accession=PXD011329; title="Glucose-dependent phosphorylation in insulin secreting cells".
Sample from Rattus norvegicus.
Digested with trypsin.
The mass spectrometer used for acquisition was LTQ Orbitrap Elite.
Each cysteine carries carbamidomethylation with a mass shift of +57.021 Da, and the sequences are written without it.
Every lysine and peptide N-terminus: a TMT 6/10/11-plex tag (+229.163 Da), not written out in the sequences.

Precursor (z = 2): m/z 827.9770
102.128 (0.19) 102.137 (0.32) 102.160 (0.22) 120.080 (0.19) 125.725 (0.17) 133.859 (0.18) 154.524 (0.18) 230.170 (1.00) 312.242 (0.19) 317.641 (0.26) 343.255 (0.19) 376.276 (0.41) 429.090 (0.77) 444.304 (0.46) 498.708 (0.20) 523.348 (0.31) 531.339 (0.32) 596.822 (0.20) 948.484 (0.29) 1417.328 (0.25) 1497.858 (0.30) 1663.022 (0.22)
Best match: LTSPFEDIFK (confidence 99%)
Mods: only the fixed ones; Precursor mass error: +0.7 ppm; Cleavages seen: 5 of 9; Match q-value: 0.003; Protein: DNA polymerase alpha subunit B (Pola2, O89043); Location: 394-403; Species: Rattus norvegicus; Residues whose order the peaks leave open: P4-I8
Fragment matches:
102.128 (0.19) [unknown] 102.137 (0.32) [unknown] 102.160 (0.22) [unknown] 120.080 (0.19) [imm F] 125.725 (0.17) [unknown] 133.859 (0.18) [unknown] 154.524 (0.18) [unknown] 230.170 (1.00) [whole tag] 312.242 (0.19) [unknown] 317.641 (0.26) [unknown] 343.255 (0.19) [b1] 376.276 (0.41) [y1] 429.090 (0.77) [unknown] 444.304 (0.46) [b2] 498.708 (0.20) [unknown] 523.348 (0.31) [y2] 531.339 (0.32) [b3] 596.822 (0.20) [unknown] 948.484 (0.29) [unknown] 1417.328 (0.25) [unknown] 1497.858 (0.30) [unknown] 1663.022 (0.22) [unknown]